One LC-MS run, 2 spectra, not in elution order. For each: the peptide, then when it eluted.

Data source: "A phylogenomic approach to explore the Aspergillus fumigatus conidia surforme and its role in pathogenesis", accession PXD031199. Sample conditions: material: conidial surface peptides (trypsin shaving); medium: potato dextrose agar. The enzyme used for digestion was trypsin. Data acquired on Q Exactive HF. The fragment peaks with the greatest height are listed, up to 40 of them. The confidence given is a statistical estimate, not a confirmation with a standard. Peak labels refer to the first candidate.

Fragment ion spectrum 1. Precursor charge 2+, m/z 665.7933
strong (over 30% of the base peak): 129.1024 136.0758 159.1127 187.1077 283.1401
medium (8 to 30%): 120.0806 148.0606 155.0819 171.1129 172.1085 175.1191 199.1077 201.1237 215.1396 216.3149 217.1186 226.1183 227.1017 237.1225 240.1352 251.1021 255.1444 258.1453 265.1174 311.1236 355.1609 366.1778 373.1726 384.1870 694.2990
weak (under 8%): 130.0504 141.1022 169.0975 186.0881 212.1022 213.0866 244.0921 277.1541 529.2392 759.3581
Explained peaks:
m/z 148.0606: y1
m/z 311.1236: y2
m/z 694.2990: y6
m/z 187.1077: b2
m/z 258.1453: b3
m/z 373.1726: b4
m/z 130.0504: y1-H2O
m/z 169.0975: b2-H2O
m/z 240.1352: b3-H2O
m/z 355.1609: b4-H2O
m/z 159.1127: a2
m/z 155.0819: internal PG
m/z 171.1129: internal VA
m/z 186.0881: internal GQ
m/z 199.1077: internal TP
m/z 237.1225: internal YT-CO
m/z 265.1174: internal YT
m/z 283.1401: internal PGQ
m/z 384.1870: internal TPGQ
m/z 136.0758: immonium Y
Proposed sequence: SVADYTPGQTYE
Confidence: confident
Close rivals: none
Eluted at 40.2 min

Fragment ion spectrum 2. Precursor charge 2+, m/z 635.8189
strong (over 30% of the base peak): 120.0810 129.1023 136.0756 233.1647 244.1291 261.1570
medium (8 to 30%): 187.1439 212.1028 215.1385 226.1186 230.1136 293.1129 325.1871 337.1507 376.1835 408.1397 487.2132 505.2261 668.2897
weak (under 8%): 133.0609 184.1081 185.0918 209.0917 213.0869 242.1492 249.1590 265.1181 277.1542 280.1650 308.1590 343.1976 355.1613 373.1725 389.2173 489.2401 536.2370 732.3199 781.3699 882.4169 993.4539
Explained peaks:
m/z 133.0609: y1
m/z 376.1835: y3
m/z 505.2261: y4
m/z 668.2897: y5
m/z 781.3699: y6
m/z 882.4169: y7
m/z 261.1570: b2
m/z 389.2173: b3
m/z 244.1291: y2-NH3
m/z 487.2132: y4-H2O
m/z 993.4539: b8-NH3
m/z 233.1647: a2
m/z 187.1439: internal TL-CO
m/z 212.1028: internal QT-H2O
m/z 215.1385: internal TL
m/z 230.1136: internal QT
m/z 242.1492: internal IQ
m/z 249.1590: internal LY-CO
m/z 265.1181: internal YE-CO
m/z 277.1542: internal LY
m/z 293.1129: internal YE
m/z 325.1871: internal IQT-H2O
m/z 343.1976: internal IQT
m/z 355.1613: internal EDK-H2O
m/z 373.1725: internal EDK
m/z 408.1397: internal YED
m/z 536.2370: internal YEDK
m/z 120.0810: immonium F
m/z 136.0756: immonium Y
Proposed sequence: FIQTLYEDKN
Confidence: confident
Close rivals: none
Eluted at 43.7 min